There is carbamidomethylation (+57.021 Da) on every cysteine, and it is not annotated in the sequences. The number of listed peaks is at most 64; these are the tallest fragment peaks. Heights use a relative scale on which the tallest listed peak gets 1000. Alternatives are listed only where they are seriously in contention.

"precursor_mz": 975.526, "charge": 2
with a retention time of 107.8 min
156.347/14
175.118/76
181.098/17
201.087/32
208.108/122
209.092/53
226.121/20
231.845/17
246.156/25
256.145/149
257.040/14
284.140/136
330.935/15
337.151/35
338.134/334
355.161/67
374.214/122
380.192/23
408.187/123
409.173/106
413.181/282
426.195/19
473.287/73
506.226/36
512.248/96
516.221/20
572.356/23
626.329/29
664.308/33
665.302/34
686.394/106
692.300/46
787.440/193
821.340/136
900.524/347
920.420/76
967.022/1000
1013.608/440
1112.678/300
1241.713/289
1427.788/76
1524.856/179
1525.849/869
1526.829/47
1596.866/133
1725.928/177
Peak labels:
175.118 → y1
201.087 → internal EA
208.108 → b2-18
209.092 → b2-17
226.121 → b2
246.156 → y2
256.145 → internal PW-28
284.140 → internal PW
337.151 → b3-18
338.134 → b3-17
355.161 → b3
374.214 → y4
408.187 → b4-18
409.173 → b4-17
413.181 → internal PWE
426.195 → b4
473.287 → y5
506.226 → b5-17
512.248 → internal PWEV
572.356 → y6
686.394 → y7
692.300 → b6-17
787.440 → y8
821.340 → b7-17
900.524 → y9
920.420 → b8-17
967.022 → prec-17(2+)
1013.608 → y10
1112.678 → y11
1241.713 → y12
1427.788 → y13
1524.856 → y14
Suggested sequence: QPEAPWEVILTNVVGAAR
Reliability: firm
Modifications: none
Theoretical neutral mass: 1949.0371 Da
Backbone bonds with an ion: 15 of 17
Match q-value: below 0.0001
Neutral mass: 1949.037 Da
Residues whose order the peaks leave open: Q1-P2, G15-A16

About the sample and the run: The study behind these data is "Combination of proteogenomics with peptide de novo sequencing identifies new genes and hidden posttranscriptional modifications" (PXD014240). The sample derives from Sordaria macrospora. Conditions of this sample: strain: R19027 (wild type); genotype: wild type; genome: PRJNA391581; material: mycelium; time: 7 days; medium: BMM liquid medium; method: trypsin digestion, pH 8. Enzymatic digestion was performed using trypsin.